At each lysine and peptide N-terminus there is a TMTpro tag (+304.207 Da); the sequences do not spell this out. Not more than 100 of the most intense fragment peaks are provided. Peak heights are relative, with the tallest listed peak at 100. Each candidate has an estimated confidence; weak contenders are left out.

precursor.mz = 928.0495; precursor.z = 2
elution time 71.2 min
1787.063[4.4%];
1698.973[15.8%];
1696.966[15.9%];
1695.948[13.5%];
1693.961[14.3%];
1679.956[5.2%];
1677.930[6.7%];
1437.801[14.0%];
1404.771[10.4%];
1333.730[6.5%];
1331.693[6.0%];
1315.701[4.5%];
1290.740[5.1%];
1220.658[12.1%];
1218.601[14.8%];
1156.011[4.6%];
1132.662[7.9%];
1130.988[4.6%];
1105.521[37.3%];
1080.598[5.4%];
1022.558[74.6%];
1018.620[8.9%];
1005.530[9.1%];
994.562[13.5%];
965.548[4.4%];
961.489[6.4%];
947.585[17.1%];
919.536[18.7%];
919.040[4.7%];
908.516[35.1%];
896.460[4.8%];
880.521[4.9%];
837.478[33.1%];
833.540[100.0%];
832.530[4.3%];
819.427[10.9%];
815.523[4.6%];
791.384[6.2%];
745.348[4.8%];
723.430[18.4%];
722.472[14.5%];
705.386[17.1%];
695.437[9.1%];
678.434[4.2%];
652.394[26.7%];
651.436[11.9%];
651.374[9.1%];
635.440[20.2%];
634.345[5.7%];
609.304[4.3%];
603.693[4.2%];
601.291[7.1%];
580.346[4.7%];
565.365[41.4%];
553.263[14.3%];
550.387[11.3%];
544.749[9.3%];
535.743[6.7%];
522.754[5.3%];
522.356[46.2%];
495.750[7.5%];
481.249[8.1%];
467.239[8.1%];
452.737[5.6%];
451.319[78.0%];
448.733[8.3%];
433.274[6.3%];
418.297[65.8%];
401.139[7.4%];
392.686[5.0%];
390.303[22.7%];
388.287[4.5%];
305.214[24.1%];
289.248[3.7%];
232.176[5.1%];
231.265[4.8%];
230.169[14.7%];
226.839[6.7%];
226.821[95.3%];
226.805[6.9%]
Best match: IFSANANPTLAK (near certain)
PTMs: only the fixed ones; Mass error: -0.9 ppm; Share of listed intensity explained: 58%; Backbone bonds with an ion: 10 of 11; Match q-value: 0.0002; Neutral mass: 1854.084 Da; Order taken from the database: P8-T9
Assignments: 305.214 -> tag ion, 390.303 -> a1, 418.297 -> b1, 451.319 -> y1, 522.356 -> y2, 565.365 -> b2, 635.440 -> y3, 652.394 -> b3, 695.437 -> a4, 723.430 -> b4, 815.523 -> y5-18, 833.540 -> y5, 837.478 -> b5, 880.521 -> a6, 908.516 -> b6, 919.040 -> p-18^2+, 919.536 -> p-17^2+, 947.585 -> y6, 994.562 -> a7, 1005.530 -> b7-17, 1018.620 -> y7, 1022.558 -> b7, 1132.662 -> y8, 1220.658 -> b9, 1290.740 -> y10, 1333.730 -> b10, 1404.771 -> b11, 1437.801 -> y11

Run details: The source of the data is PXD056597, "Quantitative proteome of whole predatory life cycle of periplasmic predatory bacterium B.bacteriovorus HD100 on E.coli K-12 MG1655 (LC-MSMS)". Origin (species): Bdellovibrio bacteriovorus HD100. Conditions of this sample: strain: HD100 and K-12 MG1655; material: cell pellet; genotype: wild type; medium: Ca/HEPES buffer. The proteins underwent trypsin digestion. Note that the instrument was Orbitrap Fusion Lumos.